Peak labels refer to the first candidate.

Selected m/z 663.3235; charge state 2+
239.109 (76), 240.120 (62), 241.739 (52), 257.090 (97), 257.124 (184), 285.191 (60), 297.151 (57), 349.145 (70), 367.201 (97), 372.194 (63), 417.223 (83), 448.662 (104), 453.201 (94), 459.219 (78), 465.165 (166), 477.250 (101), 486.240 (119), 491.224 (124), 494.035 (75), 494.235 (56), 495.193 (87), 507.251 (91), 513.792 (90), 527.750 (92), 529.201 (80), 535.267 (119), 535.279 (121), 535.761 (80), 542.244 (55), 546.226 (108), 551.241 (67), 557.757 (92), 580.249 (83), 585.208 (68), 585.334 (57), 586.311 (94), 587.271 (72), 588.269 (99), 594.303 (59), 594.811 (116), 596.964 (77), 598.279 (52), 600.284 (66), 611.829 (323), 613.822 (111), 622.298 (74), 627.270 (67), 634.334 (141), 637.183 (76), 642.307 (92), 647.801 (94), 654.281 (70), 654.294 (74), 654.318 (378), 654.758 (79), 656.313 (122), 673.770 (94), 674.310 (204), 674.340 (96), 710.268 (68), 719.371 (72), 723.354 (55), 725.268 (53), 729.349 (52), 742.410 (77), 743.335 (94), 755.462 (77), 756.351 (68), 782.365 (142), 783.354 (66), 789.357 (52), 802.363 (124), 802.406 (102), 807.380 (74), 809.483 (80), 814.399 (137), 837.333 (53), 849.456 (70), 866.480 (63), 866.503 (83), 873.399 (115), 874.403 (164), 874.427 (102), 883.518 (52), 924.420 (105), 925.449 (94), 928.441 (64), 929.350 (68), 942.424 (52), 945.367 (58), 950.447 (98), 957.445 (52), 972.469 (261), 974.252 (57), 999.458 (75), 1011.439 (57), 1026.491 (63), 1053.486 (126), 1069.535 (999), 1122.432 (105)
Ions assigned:
- y3 +GYK, 367.201
- y5 +YG, 587.271
- y6 +S, 674.310
- y7 +Q, 802.363
- y8 +A, 873.399
- y9 +V, 972.469
- y10 +P, 1069.535
- y10²⁺, 535.267
- b2 +QQ, 257.124
- y6-H2O, 656.313
- b2-H2O, 239.109
- b5-NH3, 507.251
- b6-H2O, 634.334
- b9-NH3, 942.424
- b10-NH3, 999.458
- parent-H2O²⁺, 654.318
Proposed peptide: QQPVAQSYGGYK (confident, 99%)
PTMs: none
Elemental formula: C59H88N16O19
Monoisotopic mass: 1324.6412 Da
Precursor mass error: -6.6 ppm
Share of listed intensity explained: 30%
Backbone bonds with an ion: 7 of 11
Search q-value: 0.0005
Protein's organism: Homo sapiens
Observed mass: 1324.632 Da
Cleavage: one end was not made by the enzyme
Stretches of unproven order: Y8-G9, G10-K12

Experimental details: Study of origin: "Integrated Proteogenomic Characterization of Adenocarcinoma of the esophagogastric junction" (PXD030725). Derived from Homo sapiens. The proteins had been digested by trypsin. Note that the instrument was autoflex.